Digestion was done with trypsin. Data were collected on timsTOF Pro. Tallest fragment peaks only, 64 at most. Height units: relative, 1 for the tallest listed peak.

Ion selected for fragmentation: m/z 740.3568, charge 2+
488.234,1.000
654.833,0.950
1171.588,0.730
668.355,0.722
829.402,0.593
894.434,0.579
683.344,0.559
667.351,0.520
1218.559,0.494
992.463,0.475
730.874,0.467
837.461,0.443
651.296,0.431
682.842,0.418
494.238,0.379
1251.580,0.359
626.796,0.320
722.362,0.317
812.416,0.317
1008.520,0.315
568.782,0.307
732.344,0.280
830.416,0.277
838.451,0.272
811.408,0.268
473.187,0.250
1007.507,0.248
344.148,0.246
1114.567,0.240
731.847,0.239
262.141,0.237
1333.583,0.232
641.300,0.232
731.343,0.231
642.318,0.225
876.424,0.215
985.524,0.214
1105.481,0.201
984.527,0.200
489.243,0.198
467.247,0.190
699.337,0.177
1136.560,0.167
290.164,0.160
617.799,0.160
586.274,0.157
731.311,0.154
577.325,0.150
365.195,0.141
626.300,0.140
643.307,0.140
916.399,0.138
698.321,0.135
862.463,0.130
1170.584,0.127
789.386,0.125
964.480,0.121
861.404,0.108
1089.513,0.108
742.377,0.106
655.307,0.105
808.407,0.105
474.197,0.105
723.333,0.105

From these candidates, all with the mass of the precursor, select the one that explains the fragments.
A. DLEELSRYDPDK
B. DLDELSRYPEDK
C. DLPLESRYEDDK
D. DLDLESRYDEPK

Option B, DLDELSRYPEDK. Series b and y, matched ions: 6 for A, 18 for B, 6 for C and 13 for D.

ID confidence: firm
Assigned peaks: y2 262.141, b3 344.148, b4 473.187, y4 488.234, y9(2+) 568.782, b5 586.274, y10(2+) 626.300, y5 651.296, y11(2+) 682.842, y11(2+) 13C 683.344, parent-18(2+) 731.343, parent-17(2+) 731.847, parent-17(2+) 13C 732.344, y6-18 789.386, b7-18 811.408, b7 829.402, y7-18 876.424, y7 894.434, b8 992.463, y8 1007.507, b9 1089.513, y9 1136.560, b10 1218.559, y10 1251.580, b11 1333.583